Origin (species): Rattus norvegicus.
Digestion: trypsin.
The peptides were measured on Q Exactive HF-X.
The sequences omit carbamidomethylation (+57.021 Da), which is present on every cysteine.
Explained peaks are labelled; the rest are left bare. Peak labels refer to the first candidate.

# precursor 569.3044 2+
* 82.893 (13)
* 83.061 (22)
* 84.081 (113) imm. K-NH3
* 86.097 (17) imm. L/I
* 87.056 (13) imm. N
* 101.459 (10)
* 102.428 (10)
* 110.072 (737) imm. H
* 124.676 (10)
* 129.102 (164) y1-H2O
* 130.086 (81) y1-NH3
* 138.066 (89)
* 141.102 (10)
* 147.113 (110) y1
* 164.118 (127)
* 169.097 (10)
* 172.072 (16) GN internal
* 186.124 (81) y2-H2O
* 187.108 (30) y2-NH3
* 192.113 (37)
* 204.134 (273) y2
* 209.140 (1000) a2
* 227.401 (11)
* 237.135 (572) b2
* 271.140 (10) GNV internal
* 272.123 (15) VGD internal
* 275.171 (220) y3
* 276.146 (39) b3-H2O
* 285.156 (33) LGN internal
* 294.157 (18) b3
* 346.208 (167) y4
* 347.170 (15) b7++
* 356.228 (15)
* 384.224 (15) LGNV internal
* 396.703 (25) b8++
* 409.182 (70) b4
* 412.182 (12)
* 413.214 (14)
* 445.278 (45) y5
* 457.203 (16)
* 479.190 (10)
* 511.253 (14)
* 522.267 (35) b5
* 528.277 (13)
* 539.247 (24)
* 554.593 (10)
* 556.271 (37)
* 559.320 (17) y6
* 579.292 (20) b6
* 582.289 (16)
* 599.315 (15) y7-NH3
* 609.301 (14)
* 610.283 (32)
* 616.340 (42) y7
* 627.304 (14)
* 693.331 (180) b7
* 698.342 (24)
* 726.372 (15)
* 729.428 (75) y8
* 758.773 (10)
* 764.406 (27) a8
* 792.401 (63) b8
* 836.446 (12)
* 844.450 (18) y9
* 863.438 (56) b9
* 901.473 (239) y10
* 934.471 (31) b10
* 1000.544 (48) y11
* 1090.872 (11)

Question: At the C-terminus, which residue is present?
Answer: Lysine [K].

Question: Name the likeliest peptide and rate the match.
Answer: HVGDLGNVAAGK - 99%

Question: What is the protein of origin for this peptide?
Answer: Superoxide dismutase [Cu-Zn] (Sod1, P07632), residues 81 to 92 (shared; other genes: 1).

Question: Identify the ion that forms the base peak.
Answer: m/z 209.140 = a2; the first 2 residues (HV), charge 1+, minus CO.